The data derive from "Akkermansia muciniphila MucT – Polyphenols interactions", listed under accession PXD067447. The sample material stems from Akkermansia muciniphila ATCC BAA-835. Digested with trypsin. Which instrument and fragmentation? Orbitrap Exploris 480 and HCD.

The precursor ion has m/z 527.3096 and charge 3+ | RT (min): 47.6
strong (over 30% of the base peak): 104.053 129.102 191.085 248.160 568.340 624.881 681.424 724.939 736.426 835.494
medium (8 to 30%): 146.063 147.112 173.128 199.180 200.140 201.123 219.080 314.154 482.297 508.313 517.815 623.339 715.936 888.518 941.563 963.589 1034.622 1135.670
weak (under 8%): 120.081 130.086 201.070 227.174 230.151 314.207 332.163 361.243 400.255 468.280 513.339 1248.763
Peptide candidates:
* MSLLTAKVLDFLTK 0.99
PTMs: none; Precursor error: +0.9 ppm; Explained intensity: 94%; Taxon: Akkermansia muciniphila; Order not fixed by the main ion series: none
Peak labels: imm. M 104.053, imm. F 120.081, y1-H2O 129.102, y1-NH3 130.086, y1 147.112, int SL-CO 173.128, a2 191.085, int LL-CO 199.180, int AK 200.140, b2-H2O 201.070, int SL 201.123, b2 219.080, int LL 227.174, y2-H2O 230.151, y2 248.160, b3-H2O 314.154, int SLL 314.207, b3 332.163, y3 361.243, int TAKV 400.255, y8++ 482.297, y4 508.313, y9++ 517.815, y10++ 568.340, y5 623.339, y11++ 624.881, y12++ 681.424, y13-H2O++ 715.936, y13++ 724.939, y6 736.426, y7 835.494, y8 963.589, y9 1034.622, y10 1135.670, y11 1248.763